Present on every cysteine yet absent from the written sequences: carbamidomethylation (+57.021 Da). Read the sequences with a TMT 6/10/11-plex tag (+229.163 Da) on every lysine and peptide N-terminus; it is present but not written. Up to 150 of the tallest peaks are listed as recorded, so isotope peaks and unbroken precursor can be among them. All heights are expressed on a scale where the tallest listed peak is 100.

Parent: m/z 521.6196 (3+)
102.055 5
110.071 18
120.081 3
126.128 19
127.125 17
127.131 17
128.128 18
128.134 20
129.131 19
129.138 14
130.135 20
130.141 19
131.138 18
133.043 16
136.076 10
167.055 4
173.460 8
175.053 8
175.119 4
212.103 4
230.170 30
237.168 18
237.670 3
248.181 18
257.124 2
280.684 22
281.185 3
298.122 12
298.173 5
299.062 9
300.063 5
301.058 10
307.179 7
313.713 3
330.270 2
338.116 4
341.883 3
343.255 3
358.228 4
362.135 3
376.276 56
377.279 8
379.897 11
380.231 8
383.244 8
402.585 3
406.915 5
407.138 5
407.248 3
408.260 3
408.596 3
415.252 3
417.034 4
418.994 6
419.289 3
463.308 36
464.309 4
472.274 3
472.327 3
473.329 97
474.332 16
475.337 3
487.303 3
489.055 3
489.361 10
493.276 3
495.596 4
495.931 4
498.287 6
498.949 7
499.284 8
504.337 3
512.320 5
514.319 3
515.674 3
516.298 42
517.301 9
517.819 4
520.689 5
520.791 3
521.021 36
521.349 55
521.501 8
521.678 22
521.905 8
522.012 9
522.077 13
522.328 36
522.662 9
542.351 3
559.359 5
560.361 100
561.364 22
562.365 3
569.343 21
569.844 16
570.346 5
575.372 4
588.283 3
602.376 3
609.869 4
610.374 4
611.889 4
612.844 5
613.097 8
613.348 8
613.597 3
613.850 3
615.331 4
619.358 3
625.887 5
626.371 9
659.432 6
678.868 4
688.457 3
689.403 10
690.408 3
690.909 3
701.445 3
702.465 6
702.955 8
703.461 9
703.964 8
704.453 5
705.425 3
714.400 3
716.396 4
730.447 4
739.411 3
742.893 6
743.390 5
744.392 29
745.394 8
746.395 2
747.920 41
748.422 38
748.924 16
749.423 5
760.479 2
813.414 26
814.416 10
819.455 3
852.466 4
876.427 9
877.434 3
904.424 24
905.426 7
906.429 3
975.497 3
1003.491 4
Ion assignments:
* 376.276 = y1 +K
* 463.308 = y2 +S
* 560.361 = y3 +P
* 280.684 = y3^2
* 659.432 = y4 +V
* 819.455 = y5 +C
* 358.228 = b1 +Q
* 415.252 = b2 +G
* 516.298 = b3 +T
* 613.348 = b4 +P
* 744.392 = b5 +M
* 904.424 = b6 +C
* 1003.491 = b7 +V
* 542.351 = y3-H2O
* 498.287 = b3-H2O
* 716.396 = a5
* 876.427 = a6
* 975.497 = a7
* 133.043 = Imm-C(cam)
* 230.170 = whole tag
* 126.128 = reporter
* 127.125 = reporter
* 127.131 = reporter
* 128.128 = reporter
* 128.134 = reporter
* 129.131 = reporter
* 129.138 = reporter
* 130.135 = reporter
* 130.141 = reporter
* 131.138 = reporter
* 281.185 = y3^2 iso1
* 377.279 = y1 iso1
* 464.309 = y2 iso1
* 517.301 = b3 iso1
* 561.364 = y3 iso1
* 562.365 = y3 iso2
* 745.394 = b5 iso1
* 746.395 = b5 iso2
* 877.434 = a6 iso1
* 905.426 = b6 iso1
* 906.429 = b6 iso2
Rank 1: QGTPMCVPSK
Conf.: 99%
Modified residues: only the fixed ones
Calculated mass: 1561.8362 Da
Error: +0.5 ppm
Protein: Eukaryotic translation initiation factor 5B (EIF5B, O60841)
Protein positions: 1121-1130
Species: Homo sapiens
Order not shown by the fragments: none

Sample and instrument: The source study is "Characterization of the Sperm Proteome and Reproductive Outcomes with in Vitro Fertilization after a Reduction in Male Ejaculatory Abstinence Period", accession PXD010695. Species sampled: Homo sapiens. Conditions of this sample: material: sperm from semen; clinical group: normal. Peptides were generated by digestion with trypsin. Fragmentation by HCD; spectra measured on Orbitrap Fusion.